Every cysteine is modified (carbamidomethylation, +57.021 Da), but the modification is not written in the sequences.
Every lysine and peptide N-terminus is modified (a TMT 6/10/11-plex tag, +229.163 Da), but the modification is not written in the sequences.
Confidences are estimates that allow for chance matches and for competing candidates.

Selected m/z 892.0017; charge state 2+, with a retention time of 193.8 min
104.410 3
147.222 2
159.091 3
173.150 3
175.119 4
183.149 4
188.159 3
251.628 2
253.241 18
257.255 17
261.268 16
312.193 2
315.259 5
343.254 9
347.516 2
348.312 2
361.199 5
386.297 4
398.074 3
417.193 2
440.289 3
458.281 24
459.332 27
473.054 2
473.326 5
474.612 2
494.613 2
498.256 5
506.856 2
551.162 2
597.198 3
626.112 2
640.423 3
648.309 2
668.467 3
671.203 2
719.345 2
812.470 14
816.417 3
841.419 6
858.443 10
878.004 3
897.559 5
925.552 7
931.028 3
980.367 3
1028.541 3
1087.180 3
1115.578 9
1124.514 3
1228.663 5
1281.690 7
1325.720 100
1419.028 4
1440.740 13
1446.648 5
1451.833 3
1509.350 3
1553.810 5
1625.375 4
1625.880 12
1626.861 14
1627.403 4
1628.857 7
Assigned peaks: 175.119 y1 +R; 361.199 y2 +W; 648.309 y5 +TGE; 858.443 y7 +PL; 1028.541 y9 +GI; 1115.578 y10 +S; 1228.663 y11 +L; 1325.720 y12 +P; 1440.740 y13 +D; 343.254 b1 +I; 458.281 b2 +D; 812.470 b6; 925.552 b7 +I; 841.419 y7-NH3; 315.259 a1; 897.559 a7; 312.193 PLT internal; 498.256 PLTGE internal; 159.091 W immonium
Candidate: IDPLSGIPLTGEWR 99%
PTMs: only the fixed ones
Elemental formula: C79[13C]4H132N19[15N]O23
Explained intensity: 51%
Bonds covered: 10 of 13
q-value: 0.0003
Residues whose order the peaks leave open: P8-L9, T10-E12

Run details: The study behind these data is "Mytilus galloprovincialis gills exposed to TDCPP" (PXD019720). Derived from Mytilus galloprovincialis. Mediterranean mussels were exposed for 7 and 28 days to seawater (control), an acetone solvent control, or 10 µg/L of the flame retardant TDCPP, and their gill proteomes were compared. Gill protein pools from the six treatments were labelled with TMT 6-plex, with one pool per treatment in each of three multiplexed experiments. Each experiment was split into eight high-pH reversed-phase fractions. Sample details: run type: fraction series; material: gills; mixed conditions: control, solvent control (acetone) and TDCPP 10 µg/L at 7 and 28 days; extract: high pH reversed-phase peptide fraction; fraction: fraction 6. Enzyme: trypsin. Which instrument? LTQ Orbitrap Elite.